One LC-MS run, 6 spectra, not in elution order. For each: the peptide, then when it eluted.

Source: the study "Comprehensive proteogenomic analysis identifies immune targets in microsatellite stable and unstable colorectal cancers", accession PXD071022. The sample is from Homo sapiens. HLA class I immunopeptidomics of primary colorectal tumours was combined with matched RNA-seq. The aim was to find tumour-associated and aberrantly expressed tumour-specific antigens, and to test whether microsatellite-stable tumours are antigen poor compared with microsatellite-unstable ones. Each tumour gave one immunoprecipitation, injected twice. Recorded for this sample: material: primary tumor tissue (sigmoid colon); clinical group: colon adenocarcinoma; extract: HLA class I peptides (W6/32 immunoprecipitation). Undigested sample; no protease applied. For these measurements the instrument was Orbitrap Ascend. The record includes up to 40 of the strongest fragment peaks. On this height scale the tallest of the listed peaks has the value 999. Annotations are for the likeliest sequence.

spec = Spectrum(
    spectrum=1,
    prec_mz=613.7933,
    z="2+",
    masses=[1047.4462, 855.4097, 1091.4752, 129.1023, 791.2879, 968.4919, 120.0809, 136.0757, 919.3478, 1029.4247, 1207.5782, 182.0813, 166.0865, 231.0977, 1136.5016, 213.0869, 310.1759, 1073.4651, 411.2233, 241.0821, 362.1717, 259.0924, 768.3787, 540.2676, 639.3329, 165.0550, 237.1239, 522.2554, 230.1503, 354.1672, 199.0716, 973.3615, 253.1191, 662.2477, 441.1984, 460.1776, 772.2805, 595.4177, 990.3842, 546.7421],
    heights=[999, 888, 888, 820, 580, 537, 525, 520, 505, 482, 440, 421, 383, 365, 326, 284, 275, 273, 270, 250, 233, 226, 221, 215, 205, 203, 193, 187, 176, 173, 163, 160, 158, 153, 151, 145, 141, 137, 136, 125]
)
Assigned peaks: 182.0813 y1, 310.1759 y2, 411.2233 y3, 540.2676 y4, 639.3329 y5, 768.3787 y6, 855.4097 y7, 968.4919 y8, 259.0924 b2, 522.2554 y4-H2O, 241.0821 b2-H2O, 354.1672 b3-H2O, 441.1984 b4-H2O, 231.0977 a2, 136.0757 immonium Y
Plausible peptides:
#1 EELSEVETKY (0.99)
Retention time: 54.9 min

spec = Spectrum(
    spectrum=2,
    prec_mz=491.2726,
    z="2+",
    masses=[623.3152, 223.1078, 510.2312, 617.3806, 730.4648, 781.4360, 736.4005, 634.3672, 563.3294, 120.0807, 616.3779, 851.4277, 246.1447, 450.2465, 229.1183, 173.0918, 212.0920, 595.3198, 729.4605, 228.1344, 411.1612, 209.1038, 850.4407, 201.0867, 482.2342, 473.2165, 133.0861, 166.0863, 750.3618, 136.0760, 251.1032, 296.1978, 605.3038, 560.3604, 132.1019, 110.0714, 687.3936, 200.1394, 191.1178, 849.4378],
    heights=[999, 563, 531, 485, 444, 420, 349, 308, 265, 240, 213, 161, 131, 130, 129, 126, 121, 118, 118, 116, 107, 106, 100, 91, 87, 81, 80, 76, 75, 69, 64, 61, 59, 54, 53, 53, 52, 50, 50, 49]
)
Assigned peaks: 132.1019 y1, 246.1447 y2, 209.1038 b2, 411.1612 b4, 510.2312 b5, 623.3152 b6, 736.4005 b7, 850.4407 b8, 228.1344 y2-H2O, 229.1183 y2-NH3, 605.3038 b6-H2O, 482.2342 a5, 595.3198 a6, 110.0714 immonium H
Plausible peptides:
#1 HASDVLLNL (0.99)
Further peaks fit a co-eluting peptide: AEFALARGF, charge 2, m/z 491.26; its peaks: 166.0863 y1, 201.0867 b2, 223.1078 y2, 450.2465 y4, 563.3294 y5, 634.3672 y6, 781.4360 y7
Retention time: 86.0 min

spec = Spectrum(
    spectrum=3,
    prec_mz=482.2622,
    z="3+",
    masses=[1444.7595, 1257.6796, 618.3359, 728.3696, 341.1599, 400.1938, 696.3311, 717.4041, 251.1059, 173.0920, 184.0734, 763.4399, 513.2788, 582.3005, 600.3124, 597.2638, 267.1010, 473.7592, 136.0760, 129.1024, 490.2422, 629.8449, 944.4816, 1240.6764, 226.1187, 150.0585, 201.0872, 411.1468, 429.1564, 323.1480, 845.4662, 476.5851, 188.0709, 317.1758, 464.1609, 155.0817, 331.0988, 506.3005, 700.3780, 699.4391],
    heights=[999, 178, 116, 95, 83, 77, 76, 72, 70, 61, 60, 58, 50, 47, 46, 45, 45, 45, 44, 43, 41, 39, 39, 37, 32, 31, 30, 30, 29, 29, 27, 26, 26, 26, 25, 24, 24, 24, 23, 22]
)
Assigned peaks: 490.2422 y3, 618.3359 y4, 717.4041 y5, 845.4662 y6, 400.1938 b3, 513.2788 b4, 600.3124 b5, 728.3696 b6, 1240.6764 b10, 700.3780 y5-NH3, 582.3005 b5-H2O, 476.5851 precursor-NH3+++, 1444.7595 precursor
Plausible peptides:
#1 RENISQVKERW (0.99)
Retention time: 44.3 min

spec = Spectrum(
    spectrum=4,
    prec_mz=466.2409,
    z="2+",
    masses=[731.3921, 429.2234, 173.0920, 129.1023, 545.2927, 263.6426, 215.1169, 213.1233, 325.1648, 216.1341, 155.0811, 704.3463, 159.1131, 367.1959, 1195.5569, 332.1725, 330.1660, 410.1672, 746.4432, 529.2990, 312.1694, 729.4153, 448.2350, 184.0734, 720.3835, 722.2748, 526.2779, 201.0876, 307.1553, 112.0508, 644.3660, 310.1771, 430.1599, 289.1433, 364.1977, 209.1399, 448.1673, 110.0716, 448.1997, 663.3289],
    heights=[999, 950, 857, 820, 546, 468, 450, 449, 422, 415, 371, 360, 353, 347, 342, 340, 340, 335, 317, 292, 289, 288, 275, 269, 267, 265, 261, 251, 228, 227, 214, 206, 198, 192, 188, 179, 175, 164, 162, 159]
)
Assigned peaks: 330.1660 y3, 545.2927 y5, 644.3660 y6, 731.3921 y7, 201.0876 b2, 173.0920 a2
Plausible peptides:
#1 AESVSKPDV (0.99)
Retention time: 30.0 min

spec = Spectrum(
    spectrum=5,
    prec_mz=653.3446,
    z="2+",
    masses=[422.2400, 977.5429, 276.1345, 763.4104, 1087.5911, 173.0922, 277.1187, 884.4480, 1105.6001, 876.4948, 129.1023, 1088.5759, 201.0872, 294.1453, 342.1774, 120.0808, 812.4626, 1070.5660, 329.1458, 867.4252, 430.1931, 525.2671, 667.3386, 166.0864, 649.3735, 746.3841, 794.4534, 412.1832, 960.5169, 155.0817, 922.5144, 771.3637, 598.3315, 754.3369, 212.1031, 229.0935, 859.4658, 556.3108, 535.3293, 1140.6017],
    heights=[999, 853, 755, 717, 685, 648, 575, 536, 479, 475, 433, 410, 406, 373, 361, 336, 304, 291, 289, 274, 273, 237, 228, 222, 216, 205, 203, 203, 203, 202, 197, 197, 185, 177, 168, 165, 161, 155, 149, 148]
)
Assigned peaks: 166.0864 y1, 294.1453 y2, 422.2400 y3, 535.3293 y4, 649.3735 y5, 763.4104 y6, 876.4948 y7, 977.5429 y8, 1105.6001 y9, 201.0872 b2, 329.1458 b3, 430.1931 b4, 771.3637 b7, 884.4480 b8, 1140.6017 b10, 276.1345 y2-H2O, 277.1187 y2-NH3, 746.3841 y6-NH3, 859.4658 y7-NH3, 960.5169 y8-NH3, 1087.5911 y9-H2O, 1088.5759 y9-NH3, 412.1832 b4-H2O, 525.2671 b5-H2O, 754.3369 b7-NH3, 867.4252 b8-NH3, 173.0922 a2, 229.0935 int. NN, 342.1774 int. LNN, 120.0808 immonium F
Plausible peptides:
#1 AEQTLNNIKQF (0.99)
Retention time: 63.3 min

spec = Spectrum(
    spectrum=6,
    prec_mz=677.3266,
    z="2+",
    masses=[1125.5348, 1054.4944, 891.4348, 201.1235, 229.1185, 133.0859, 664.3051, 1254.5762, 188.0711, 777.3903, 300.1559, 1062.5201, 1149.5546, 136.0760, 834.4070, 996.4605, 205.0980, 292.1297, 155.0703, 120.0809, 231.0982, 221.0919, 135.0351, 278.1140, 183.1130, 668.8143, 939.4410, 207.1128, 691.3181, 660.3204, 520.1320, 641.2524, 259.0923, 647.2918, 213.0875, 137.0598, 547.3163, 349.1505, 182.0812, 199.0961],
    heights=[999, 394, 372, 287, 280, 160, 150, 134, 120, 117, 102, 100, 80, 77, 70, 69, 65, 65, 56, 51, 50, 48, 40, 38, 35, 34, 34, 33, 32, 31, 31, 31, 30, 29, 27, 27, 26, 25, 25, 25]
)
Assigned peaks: 205.0980 y1, 292.1297 y2, 664.3051 y5, 777.3903 y6, 891.4348 y7, 1054.4944 y8, 1125.5348 y9, 1254.5762 y10, 229.1185 b2, 300.1559 b3, 1062.5201 b9, 1149.5546 b10, 201.1235 a2, 668.8143 precursor-NH3++, 278.1140 int. YN, 349.1505 int. AYN, 136.0760 immonium Y
Plausible peptides:
#1 VEAYNIRTDSW (0.99)
Retention time: 74.7 min